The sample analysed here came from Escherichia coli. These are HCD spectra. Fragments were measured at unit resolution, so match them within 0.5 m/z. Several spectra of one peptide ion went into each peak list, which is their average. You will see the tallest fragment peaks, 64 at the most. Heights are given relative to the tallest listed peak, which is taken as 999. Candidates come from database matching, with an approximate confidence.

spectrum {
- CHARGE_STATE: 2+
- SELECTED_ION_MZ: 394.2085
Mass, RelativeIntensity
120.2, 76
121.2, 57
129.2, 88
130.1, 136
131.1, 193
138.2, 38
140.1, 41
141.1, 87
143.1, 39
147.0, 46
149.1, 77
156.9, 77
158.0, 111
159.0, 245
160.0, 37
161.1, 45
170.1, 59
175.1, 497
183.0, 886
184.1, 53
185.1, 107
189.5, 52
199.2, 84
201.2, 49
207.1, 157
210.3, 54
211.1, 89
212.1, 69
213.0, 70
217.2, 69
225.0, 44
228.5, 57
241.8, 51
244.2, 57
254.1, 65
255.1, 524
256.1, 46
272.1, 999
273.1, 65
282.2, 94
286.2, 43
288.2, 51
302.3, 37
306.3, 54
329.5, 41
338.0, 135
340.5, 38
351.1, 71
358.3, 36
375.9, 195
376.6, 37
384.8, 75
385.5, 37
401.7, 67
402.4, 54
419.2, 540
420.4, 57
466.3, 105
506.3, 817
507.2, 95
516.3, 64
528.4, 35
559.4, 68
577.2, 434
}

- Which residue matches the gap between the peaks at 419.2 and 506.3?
  Delta = 87.1; match: serine (S) (residue mass 87.0).

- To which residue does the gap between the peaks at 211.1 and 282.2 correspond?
  The peaks are 71.1 apart, matching alanine (A) with residue mass 71.0.

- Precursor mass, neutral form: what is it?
  786.402 Da. Working: subtract the proton mass 1.00728 from the m/z, then multiply by 2.

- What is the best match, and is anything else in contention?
  Q[Gln->pyro-Glu]VASFPR
Certainty: 0.98

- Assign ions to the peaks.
  175.1 = y1; 272.1 = y2; 419.2 = y3; 506.3 = y4; 577.2 = y5; 211.1 = b2; 282.2 = b3; 516.3 = b5; 158.0 = y1-NH3; 255.1 = y2-NH3; 559.4 = y5-H2O; 183.0 = a2; 420.4 = y3 13C; 507.2 = y4 13C

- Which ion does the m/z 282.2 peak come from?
  m/z 282.2 represents b3, namely the first 3 residues (QVA), charge 1+.

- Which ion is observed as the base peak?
  The ion y2 gives the peak at m/z 272.1; it corresponds to the last 2 residues (PR), charge 1+.